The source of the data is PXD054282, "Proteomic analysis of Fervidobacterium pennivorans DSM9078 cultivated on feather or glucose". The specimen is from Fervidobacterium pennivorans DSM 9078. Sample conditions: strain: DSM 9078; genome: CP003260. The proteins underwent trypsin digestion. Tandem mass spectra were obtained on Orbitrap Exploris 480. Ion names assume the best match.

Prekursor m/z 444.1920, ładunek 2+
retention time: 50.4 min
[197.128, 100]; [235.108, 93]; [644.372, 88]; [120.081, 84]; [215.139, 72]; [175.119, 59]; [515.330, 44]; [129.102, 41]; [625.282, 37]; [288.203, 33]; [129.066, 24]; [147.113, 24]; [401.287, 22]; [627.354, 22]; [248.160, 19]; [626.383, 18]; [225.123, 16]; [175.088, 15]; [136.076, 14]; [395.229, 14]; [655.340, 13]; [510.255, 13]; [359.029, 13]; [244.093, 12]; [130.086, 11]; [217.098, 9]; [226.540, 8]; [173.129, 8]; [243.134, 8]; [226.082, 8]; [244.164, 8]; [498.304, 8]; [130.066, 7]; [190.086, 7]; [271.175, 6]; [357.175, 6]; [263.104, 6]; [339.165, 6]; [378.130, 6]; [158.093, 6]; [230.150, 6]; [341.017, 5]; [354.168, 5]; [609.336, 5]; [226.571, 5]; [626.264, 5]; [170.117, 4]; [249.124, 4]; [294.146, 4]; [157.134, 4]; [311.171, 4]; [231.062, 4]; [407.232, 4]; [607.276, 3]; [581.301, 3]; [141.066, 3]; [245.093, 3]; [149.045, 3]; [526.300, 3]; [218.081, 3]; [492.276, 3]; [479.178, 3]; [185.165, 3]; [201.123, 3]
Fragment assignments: 147.113 = y(1) +K, 248.160 = y(2) +T, 395.229 = y(3) +F, 510.255 = y(4) +D, 625.282 = y(5) +D, 263.104 = b(2) +DF, 378.130 = b(3) +D, 129.102 = y(1)-H2O, 130.086 = y(1)-NH3, 230.150 = y(2)-H2O, 607.276 = y(5)-H2O, 245.093 = b(2)-H2O, 235.108 = a(2), 479.178 = internal DDFT, 120.081 = imm. F
First choice: DFDDFTK [99%]
Modified residues: none
Chemical formula: C40H54N8O15
Explained intensity: 33%
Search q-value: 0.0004
Protein match: Outer membrane protein beta-barrel domain-containing protein (Ferpe_1816, H9UEC4)
Residues: 159-165
Species: Fervidobacterium pennivorans
Residues the ladder does not order: D1-F2